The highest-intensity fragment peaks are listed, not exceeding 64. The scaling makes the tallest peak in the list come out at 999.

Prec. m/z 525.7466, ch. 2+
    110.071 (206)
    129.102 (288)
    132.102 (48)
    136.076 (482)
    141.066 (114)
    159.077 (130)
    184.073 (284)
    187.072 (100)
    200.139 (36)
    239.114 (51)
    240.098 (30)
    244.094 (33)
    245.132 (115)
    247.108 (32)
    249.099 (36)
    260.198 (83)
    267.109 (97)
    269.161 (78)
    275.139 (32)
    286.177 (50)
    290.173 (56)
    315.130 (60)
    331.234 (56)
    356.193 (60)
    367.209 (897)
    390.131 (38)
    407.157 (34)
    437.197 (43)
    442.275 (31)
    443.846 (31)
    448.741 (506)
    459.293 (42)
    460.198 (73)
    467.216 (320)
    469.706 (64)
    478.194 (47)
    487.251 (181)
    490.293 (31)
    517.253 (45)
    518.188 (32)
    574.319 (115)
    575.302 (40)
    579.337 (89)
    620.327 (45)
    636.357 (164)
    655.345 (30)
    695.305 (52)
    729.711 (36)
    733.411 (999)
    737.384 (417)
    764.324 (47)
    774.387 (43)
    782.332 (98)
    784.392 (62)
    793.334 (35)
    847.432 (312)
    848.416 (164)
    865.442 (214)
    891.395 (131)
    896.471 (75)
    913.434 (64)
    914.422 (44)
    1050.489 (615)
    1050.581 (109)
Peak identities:
y1 +L: 132.102
y2 +H: 269.161
y3 +S: 356.193
y6 +GLE: 655.345
y7 +E: 784.392
y8 +E: 913.434
b2 +HE: 267.109
b6: 695.305
b7 +S: 782.332
b8++ +H: 460.198
b2-H2O: 249.099
b7-H2O: 764.324
a2: 239.114
prec: 1050.489
Imm-H: 110.071
Likeliest peptide: HEEGLESHL
Reliability: 90%
PTMs: none
Monoisotopic mass: 1049.4778 Da
Error: +0.8 ppm
Matched intensity: 18%
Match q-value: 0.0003
Organism: Homo sapiens
Measured neutral mass: 1049.479 Da
Order not shown by the fragments: G4-E6
Another precursor seems to contribute: GEQYDQAKL [z=2] - b2 187.072, y2 260.198, b3 315.130, y3 331.234, y4 459.293, b4 478.194, y5 574.319, y6 737.384, y7 865.442

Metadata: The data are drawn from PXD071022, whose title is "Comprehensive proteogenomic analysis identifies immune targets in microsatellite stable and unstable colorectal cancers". Derived from Homo sapiens. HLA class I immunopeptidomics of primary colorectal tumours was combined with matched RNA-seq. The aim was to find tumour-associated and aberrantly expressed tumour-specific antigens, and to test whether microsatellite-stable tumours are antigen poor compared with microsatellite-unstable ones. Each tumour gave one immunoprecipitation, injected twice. Experimental condition: material: primary tumor tissue (colon); clinical group: colorectal adenocarcinoma; extract: HLA class I peptides (W6/32 immunoprecipitation). The experiment did not involve protease digestion of the sample. Spectrometer: Orbitrap Ascend.